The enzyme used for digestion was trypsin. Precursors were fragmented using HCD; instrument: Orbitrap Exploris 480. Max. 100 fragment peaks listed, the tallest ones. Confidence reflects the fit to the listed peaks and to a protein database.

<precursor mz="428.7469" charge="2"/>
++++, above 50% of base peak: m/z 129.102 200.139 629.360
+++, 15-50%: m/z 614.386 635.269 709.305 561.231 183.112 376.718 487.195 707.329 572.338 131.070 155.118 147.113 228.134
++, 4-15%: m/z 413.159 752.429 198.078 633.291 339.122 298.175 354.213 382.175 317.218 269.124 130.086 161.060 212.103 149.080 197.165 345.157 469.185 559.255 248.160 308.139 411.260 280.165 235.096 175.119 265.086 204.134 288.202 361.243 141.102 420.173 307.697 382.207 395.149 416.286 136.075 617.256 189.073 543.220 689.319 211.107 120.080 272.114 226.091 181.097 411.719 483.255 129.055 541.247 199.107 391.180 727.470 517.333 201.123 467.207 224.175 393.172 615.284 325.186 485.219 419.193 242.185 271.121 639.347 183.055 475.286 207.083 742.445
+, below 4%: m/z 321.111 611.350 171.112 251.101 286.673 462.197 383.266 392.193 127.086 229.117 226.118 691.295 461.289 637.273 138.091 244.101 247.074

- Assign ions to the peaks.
  - y1, 147.113
- y2, 248.160
- y3, 361.243
- y4, 475.286
- y5, 572.338
- y5^2+, 286.673
- y6, 629.360
- y7, 742.445
- b2, 228.134
- b4, 382.207
- y1-H2O, 129.102
- y1-NH3, 130.086
- y6-H2O, 611.350
- b2-NH3, 211.107
- a2, 200.139
- a4, 354.213
- int(GPN), 269.124
- int(PNL), 325.186

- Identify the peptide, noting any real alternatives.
  NLGPNLTK, near certain, 99%

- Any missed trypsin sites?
  No.

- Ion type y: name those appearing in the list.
  y1, y2, y3, y4, y5, y6 and y7.